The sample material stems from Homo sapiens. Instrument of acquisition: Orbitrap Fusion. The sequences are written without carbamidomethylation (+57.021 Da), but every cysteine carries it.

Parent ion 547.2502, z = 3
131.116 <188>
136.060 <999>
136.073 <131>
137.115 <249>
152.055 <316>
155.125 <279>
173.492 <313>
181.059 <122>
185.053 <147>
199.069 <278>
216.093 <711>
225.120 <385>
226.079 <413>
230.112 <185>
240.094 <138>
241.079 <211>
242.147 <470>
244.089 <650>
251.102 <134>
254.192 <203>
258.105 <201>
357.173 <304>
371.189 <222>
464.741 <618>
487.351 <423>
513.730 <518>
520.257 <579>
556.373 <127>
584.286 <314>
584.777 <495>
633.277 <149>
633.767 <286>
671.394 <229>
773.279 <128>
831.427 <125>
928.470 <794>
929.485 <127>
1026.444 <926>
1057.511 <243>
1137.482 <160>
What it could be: {"NELQEPCDS[Phospho]PK[Label:13C(6)15N(2)]VK[Label:13C(6)15N(2)]": "secure"}
Formula: C52[13C]12H107N14[15N]4O27PS
Mass error: -0.5 ppm
Intensity explained: 66%
Protein match: Pre-mRNA cleavage complex 2 protein Pcf11 (PCF11, O94913)
Species: Homo sapiens
Neutral mass: 1638.729 Da
Residues the ladder does not order: N1-E2, Q4-E5, P6-S9, P10-K11
Peaks accounted for: 137.115 is y1-H2O, 155.125 is y1, 216.093 is a2, 226.079 is b2-H2O, 230.112 is QE-CO internal, 240.094 is QE-H2O internal, 242.147 is LQ internal, 244.089 is b2, 254.192 is y2, 258.105 is QE internal, 357.173 is b3, 371.189 is ELQ internal, 464.741 is y8-H3PO4^2, 487.351 is y4, 513.730 is y8^2, 556.373 is y5-H3PO4, 633.277 is y10-H2O^2, 633.767 is y10-NH3^2, 671.394 is y6-H3PO4, 773.279 is PCDS[Phospho]PK[Label:13C(6)15N(2)] internal, 831.427 is y7-H3PO4, 928.470 is y8-H3PO4, 929.485 is y8-H3PO4 iso1, 1026.444 is y8, 1057.511 is y9-H3PO4, 1137.482 is y9-H2O